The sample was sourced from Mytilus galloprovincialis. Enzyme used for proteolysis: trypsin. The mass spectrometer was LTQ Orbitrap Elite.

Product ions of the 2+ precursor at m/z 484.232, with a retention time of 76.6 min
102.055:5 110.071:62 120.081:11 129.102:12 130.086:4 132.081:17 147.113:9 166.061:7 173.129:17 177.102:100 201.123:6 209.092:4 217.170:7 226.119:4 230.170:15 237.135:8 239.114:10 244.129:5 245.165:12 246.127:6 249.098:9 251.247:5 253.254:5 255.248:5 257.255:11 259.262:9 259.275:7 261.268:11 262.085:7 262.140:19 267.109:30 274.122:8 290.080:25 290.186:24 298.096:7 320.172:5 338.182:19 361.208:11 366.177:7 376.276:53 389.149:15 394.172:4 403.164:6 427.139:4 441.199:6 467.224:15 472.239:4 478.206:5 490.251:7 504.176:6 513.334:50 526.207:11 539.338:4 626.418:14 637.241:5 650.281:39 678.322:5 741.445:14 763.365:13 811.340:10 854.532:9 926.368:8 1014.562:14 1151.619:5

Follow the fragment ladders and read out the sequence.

A neutral mass of 966.449 Da follows from the precursor at m/z 484.232 with charge 2+.

With water plus a proton (19.018) as the starting point, the y ladder from the C-terminus reads:
y1 147.113: +128.095 = K
y2 262.140: +115.027 = D
y3 361.208: +99.068 = V
y4 490.251: +129.043 = E
y5 650.281: +160.030 = C(+57.02)
y6 763.365: +113.084 = L/I
MH+ exceeds the last y ion by 204.09, corresponding to F with the terminal +57.02

The matching peptide is (+57.02)-FIC(+57.02)EVDK; 966.448 Da is its calculated mass. These steps cannot tell L from I.

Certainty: strong
Ion assignments:
ion	m/z
immonium E	102.055
immonium F	120.081
y1-H2O	129.102
y1-NH3	130.086
y1	147.113
a1	177.102
y2-H2O	244.129
y2	262.140
a2	290.186
y3	361.208
int. C(+57.02)EV	389.149
int. IC(+57.02)E	403.164
y4-H2O	472.239
y4	490.251
int. C(+57.02)EVD	504.176
y5	650.281
y6	763.365